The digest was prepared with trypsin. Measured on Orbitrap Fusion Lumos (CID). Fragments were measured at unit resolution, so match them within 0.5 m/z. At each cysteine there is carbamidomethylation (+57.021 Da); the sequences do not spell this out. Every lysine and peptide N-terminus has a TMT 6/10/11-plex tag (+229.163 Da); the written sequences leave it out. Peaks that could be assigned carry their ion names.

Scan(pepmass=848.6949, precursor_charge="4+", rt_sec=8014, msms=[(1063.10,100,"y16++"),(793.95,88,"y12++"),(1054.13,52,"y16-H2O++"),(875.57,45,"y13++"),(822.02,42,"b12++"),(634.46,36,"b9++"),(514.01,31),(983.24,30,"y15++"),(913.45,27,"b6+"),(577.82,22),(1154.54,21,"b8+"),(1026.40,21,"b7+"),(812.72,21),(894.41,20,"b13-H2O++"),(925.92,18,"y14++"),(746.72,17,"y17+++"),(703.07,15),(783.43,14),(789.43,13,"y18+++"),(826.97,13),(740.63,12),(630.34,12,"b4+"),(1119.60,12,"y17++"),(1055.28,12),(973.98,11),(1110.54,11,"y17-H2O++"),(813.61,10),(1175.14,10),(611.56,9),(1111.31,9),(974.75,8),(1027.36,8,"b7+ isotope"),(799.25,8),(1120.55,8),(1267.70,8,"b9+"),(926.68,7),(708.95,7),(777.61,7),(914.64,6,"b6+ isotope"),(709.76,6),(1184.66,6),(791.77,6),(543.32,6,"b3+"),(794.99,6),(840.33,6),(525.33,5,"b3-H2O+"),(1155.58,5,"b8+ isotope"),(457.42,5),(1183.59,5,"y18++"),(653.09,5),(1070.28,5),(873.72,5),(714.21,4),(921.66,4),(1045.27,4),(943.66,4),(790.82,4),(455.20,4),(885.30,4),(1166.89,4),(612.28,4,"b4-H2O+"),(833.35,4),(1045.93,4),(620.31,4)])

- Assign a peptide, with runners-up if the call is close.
  ILSSPWLQICNTYPALLDYCPGSHK (secure, 99%)

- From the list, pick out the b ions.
  b3, b4, b6, b7, b8, b9 and b12.